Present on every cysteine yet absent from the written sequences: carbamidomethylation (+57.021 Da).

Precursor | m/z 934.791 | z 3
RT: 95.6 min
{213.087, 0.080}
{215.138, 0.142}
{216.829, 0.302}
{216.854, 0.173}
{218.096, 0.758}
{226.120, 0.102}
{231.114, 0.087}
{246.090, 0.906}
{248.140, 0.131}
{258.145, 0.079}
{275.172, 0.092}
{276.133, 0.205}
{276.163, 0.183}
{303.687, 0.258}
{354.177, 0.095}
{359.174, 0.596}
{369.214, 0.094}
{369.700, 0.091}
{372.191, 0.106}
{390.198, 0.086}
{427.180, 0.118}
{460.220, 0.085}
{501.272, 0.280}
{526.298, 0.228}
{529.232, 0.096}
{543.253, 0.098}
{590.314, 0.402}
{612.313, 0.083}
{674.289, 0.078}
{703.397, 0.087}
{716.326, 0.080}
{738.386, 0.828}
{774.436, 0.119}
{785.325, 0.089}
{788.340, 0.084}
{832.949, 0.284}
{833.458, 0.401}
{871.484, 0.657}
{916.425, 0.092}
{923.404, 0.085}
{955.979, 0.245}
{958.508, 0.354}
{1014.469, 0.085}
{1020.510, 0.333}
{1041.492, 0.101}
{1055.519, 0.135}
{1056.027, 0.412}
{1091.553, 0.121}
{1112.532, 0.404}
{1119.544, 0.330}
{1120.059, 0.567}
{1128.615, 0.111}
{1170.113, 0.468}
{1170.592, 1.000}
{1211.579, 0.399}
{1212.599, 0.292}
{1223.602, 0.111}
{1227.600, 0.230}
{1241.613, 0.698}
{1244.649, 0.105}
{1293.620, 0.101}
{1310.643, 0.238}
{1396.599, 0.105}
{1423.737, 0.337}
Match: [Gln->pyro-Glu]-QFLGNM[Oxidation]DKPDVDSIDGLSPAISIDQK
How sure: probable
Mods: cyclisation to pyroglutamate on the N-terminus and oxidation on M6 | Formula: C121H192N30O44S | Calculated mass: 2801.3429 Da | Share of listed intensity explained: 15% | Bond coverage: 10 of 25 | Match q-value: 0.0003 | Source protein: UvrABC system protein A (uvrA, P72481) | Position in protein: 64-89 | Precursor neutral mass: 2801.351 Da | Order taken from the database: Q1-L3, G4-N5, M6-D15, G16-L17, S22-I23, Q25-K26
Assignments: 275.172 -> y2; 390.198 -> y3; 590.314 -> y5; 703.397 -> y6; 774.436 -> y7; 871.484 -> y8; 958.508 -> y9; 1128.615 -> y11; 372.191 -> b3; 543.253 -> b5; 258.145 -> y2-NH3; 354.177 -> b3-H2O; 1041.492 -> b20-H2O++; 231.114 -> a2

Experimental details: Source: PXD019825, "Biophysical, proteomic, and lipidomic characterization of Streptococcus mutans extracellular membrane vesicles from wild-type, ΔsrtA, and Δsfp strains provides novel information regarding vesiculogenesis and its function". The origin of the sample is Streptococcus mutans serotype C. Digestion: trypsin. Instrument for these spectra: Q Exactive HF.